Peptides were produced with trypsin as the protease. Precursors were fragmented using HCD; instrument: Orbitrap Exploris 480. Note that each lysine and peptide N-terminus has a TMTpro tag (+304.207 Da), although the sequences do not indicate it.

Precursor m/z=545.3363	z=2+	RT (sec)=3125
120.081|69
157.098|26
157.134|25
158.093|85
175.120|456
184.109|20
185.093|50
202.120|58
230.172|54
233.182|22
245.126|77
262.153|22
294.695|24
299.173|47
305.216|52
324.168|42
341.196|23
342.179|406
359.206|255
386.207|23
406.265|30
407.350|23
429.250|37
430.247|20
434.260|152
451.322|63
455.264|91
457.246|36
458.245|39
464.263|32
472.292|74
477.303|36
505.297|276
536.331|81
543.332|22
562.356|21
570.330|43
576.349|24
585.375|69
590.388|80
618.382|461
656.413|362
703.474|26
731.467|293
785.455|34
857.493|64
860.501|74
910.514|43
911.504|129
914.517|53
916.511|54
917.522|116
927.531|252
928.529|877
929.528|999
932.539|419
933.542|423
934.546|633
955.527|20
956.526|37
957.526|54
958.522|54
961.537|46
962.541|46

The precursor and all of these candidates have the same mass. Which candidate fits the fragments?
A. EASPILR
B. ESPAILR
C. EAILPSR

Answer: C (EAILPSR).

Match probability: 0.99
Matched peaks: y1-17 (158.093); y1 (175.120); y2-17 (245.126); y2 (262.153); tag ion (305.216); y3-18 (341.196); y3-17 (342.179); y3 (359.206); a1 (406.265); b1 (434.260); y4-17 (455.264); y4 (472.292); a2 (477.303); b2 (505.297); prec-18(2+) (536.331); y5 (585.375); a3 (590.388); b3 (618.382); y6 (656.413); a4 (703.474); b4 (731.467)